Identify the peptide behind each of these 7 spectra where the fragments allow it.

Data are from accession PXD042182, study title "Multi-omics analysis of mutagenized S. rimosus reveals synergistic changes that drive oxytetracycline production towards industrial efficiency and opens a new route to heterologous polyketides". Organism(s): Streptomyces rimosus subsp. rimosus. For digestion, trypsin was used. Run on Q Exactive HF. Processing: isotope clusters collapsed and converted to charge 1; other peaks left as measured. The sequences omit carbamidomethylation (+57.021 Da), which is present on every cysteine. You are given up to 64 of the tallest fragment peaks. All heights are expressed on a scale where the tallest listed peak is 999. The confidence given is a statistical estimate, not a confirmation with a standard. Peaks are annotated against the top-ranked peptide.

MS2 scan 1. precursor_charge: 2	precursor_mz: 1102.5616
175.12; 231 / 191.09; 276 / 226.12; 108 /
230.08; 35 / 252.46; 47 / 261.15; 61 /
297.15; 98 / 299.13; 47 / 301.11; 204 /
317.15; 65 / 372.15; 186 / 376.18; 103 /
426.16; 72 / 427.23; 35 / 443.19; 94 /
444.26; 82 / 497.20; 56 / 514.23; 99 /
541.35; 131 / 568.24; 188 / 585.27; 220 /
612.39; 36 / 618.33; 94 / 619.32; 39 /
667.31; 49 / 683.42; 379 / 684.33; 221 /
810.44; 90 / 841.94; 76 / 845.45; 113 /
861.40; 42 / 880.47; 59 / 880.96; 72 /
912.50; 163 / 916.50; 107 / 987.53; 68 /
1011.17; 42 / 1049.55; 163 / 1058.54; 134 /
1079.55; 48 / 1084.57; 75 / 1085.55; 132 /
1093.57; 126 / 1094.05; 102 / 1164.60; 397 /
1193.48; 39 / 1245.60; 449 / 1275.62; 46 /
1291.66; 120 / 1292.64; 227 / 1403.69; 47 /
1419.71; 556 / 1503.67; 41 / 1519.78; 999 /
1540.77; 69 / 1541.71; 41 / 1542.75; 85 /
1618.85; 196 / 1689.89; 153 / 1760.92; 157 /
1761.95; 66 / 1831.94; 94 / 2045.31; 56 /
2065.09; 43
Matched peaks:
175.12 → y1
226.12 → internal AGP
230.08 → b2
301.11 → b3
372.15 → b4
426.16 → b5-NH3
443.19 → b5
497.20 → b6-NH3
514.23 → b6
541.35 → y5
568.24 → b7-NH3
585.27 → b7
612.39 → y6
667.31 → b8-NH3
683.42 → y7
684.33 → b8
845.45 → y18(2+)
880.96 → y19(2+)
912.50 → y10
987.53 → y22(2+)
1049.55 → y11
1275.62 → y14-NH3
1292.64 → y14
1403.69 → y15-NH3
1503.67 → b17-NH3
1519.78 → y16
1618.85 → y17
1689.89 → y18
1760.92 → y19
1831.94 → y20
Top hit: NDAAAAAVVQQ[+0.9840]GGHGGDAAGPIVR at M+1
ID confidence: moderate, 80%
Runners-up: NDAAAAAVVQ[+0.9840]QGGHGGDAAGPIVR at M+1 - very low, 10%

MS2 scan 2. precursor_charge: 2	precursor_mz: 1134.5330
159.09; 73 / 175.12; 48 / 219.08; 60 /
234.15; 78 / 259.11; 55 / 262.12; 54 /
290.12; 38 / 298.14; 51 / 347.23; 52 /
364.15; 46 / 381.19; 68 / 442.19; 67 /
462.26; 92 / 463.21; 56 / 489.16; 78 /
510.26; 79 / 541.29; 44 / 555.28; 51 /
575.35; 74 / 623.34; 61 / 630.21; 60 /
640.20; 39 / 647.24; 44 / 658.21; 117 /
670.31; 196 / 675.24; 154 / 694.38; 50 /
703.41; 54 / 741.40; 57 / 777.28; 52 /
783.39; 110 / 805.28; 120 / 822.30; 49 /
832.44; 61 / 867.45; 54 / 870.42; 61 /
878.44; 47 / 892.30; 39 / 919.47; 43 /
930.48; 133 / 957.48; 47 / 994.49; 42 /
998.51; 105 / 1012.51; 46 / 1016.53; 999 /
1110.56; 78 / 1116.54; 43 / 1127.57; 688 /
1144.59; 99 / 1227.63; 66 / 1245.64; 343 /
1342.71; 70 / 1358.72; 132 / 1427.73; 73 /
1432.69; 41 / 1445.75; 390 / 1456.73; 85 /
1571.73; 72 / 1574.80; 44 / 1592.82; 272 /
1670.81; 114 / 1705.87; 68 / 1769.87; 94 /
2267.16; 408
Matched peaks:
159.09 → W immonium
234.15 → y2
259.11 → internal SGN
347.23 → y3
442.19 → internal QPSE
462.26 → y4
489.16 → b5
555.28 → internal PSEQL
575.35 → y5
658.21 → b6-NH3
670.31 → internal PSEQLD
675.24 → b6
805.28 → b7-NH3
822.30 → b7
832.44 → y7
919.47 → y8
998.51 → y9-H2O
1016.53 → y9
1144.59 → y10
1227.63 → y11-H2O
1245.64 → y11
1358.72 → y12
1427.73 → y13-H2O
1445.75 → y13
1574.80 → y14-H2O
1592.82 → y14
Top hit: DDSGNWFSLTQPSEQLDLSK at M+1
ID confidence: very high, 99%
Elemental formula: C98H147N25O37 | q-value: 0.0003

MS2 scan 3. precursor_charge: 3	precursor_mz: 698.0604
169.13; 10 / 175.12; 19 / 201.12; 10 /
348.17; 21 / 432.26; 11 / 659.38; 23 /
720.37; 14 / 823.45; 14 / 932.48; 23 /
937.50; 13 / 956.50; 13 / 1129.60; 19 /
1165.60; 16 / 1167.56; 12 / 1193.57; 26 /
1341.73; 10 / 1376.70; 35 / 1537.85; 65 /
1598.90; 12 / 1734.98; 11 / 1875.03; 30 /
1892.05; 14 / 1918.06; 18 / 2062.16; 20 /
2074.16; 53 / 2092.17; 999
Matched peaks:
175.12 → y1
201.12 → b2
720.37 → y6
956.50 → y8-NH3
1341.73 → y12
1537.85 → y14
1598.90 → b15
1875.03 → y17-NH3
1892.05 → y17
1918.06 → b18
2092.17 → p
Top hit: ISPTRPVPASIPRPEYVGR
ID confidence: high, 90%
Elemental formula: C94H154N28O26 | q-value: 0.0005

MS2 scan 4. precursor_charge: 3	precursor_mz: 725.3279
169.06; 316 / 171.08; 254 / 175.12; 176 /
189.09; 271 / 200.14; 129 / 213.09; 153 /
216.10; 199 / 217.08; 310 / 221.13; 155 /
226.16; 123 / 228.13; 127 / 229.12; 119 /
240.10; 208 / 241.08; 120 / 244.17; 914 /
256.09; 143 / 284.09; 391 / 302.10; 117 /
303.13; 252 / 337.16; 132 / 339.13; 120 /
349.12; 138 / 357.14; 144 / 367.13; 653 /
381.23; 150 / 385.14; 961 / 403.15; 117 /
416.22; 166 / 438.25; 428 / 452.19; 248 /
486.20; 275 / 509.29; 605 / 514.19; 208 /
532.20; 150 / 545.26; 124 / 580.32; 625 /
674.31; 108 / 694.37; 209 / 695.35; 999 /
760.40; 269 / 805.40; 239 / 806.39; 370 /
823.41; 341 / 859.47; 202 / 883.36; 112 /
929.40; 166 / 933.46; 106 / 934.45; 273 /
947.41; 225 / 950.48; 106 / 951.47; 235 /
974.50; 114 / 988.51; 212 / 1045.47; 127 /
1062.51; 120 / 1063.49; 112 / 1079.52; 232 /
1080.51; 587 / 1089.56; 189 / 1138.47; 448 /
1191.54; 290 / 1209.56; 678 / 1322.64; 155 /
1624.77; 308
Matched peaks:
169.06 → b2-H2O
171.08 → internal ST-H2O
189.09 → internal ST
200.14 → internal NL-CO
216.10 → internal TN
217.08 → internal DT
226.16 → y2-H2O
228.13 → internal NL
244.17 → y2
284.09 → b3-H2O
302.10 → b3
303.13 → internal STN
337.16 → internal AAGH
381.23 → y3
385.14 → b4-H2O
403.15 → b4
416.22 → internal STNL
438.25 → y4
509.29 → y5
532.20 → b5-H2O
580.32 → y6
695.35 → y7
806.39 → y8-NH3
823.41 → y8
934.45 → y9-NH3
947.41 → b9-H2O
951.47 → y9
1062.51 → y10-H2O
1063.49 → y10-NH3
1080.51 → y10
1191.54 → y11-H2O
1209.56 → y11
1322.64 → y12
1624.77 → y15
Top hit: EGDTFSTNLEEQQN[+0.9840]AAGHPK
ID confidence: very high, 98%
Elemental formula: C90H136N26O37

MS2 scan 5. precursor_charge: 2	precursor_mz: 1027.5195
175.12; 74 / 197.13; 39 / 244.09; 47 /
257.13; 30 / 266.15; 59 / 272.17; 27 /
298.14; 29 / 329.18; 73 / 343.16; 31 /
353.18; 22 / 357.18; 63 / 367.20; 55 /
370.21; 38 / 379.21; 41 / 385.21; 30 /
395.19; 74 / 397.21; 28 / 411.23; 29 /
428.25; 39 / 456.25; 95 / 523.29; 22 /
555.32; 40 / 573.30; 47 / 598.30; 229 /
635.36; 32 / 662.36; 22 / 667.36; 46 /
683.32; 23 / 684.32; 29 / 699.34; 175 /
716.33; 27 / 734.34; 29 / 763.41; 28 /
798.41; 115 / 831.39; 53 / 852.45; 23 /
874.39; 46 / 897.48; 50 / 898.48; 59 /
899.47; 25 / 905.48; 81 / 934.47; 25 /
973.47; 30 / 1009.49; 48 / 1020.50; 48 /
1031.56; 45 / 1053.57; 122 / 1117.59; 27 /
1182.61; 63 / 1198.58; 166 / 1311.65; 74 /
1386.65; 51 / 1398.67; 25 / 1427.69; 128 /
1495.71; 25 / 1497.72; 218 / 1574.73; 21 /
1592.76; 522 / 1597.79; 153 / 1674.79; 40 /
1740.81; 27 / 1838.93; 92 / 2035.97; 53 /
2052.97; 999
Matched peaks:
175.12 → y1
244.09 → b3
329.18 → a4
353.18 → internal TPGP
357.18 → b4
385.21 → internal GDIV
428.25 → a5
456.25 → b5
555.32 → b6
598.30 → y6
699.34 → y7
798.41 → y8
897.48 → y9
898.48 → y9 iso1
1053.57 → y11
1182.61 → y12
1311.65 → y13
1497.72 → y15
Top hit: AGDIVVADEEGVVVTPGPGDR at M+2
ID confidence: very high, 99%
Elemental formula: C87H142N24O33 | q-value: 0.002

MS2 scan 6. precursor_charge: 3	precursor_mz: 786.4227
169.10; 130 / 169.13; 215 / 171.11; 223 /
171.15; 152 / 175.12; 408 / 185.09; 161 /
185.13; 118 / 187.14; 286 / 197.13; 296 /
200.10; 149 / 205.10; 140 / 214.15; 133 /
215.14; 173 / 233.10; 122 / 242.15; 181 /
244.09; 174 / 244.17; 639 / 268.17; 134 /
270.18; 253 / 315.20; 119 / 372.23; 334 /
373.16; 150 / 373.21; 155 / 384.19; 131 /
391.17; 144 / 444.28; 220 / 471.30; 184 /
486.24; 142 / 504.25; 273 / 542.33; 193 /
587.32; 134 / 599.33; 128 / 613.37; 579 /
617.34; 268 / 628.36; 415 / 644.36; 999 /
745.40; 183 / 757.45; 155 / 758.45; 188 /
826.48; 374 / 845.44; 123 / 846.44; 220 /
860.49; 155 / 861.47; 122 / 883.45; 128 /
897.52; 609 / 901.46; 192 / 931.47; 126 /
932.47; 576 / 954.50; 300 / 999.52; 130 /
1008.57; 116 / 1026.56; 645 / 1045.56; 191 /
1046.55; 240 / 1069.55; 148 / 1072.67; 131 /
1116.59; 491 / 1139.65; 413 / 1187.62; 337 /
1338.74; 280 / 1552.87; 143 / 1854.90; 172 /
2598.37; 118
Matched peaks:
205.10 → a2
233.10 → b2
242.15 → internal IGA
244.17 → y2
315.20 → y3
372.23 → y4
373.16 → b4-H2O
373.21 → internal TSAL
391.17 → b4
471.30 → y5
486.24 → b5-H2O
504.25 → b5
542.33 → y6
599.33 → b6-H2O
613.37 → y7
617.34 → b6
745.40 → b8
826.48 → y9
861.47 → y19-H2O(2+)
897.52 → y10
901.46 → b10-H2O
1026.56 → y11
1139.65 → y12
1338.74 → y14
Top hit: MTSALIGASSVAQLEANVAAVGAPK at M+1
ID confidence: very high, 99%
Elemental formula: C101H174N28O34S | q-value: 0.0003

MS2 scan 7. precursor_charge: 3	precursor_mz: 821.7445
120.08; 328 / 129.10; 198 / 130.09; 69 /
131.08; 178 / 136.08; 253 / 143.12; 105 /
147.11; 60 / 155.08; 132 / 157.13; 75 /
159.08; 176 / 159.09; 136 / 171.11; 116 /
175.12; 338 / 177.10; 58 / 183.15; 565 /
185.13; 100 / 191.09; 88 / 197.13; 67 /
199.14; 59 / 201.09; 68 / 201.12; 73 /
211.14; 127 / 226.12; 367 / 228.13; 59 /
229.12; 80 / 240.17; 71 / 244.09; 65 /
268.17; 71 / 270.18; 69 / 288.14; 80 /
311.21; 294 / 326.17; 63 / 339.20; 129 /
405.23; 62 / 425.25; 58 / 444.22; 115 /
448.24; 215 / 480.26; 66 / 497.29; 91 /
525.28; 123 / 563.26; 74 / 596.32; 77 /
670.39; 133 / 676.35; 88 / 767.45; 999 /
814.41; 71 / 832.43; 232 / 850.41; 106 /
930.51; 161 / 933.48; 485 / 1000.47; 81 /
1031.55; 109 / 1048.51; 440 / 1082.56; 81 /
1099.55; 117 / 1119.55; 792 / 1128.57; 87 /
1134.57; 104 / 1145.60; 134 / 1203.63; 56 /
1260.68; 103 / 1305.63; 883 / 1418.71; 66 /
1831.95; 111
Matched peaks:
136.08 → Y immonium
175.12 → y1
670.39 → y6
767.45 → y7
930.51 → y8
1031.55 → y9
1128.57 → y10-NH3
1145.60 → y10
Top hit: MDQTTGISAAEVLNTYPPGELVR at M+1
ID confidence: high, 85%
Elemental formula: C106H172N28O37S | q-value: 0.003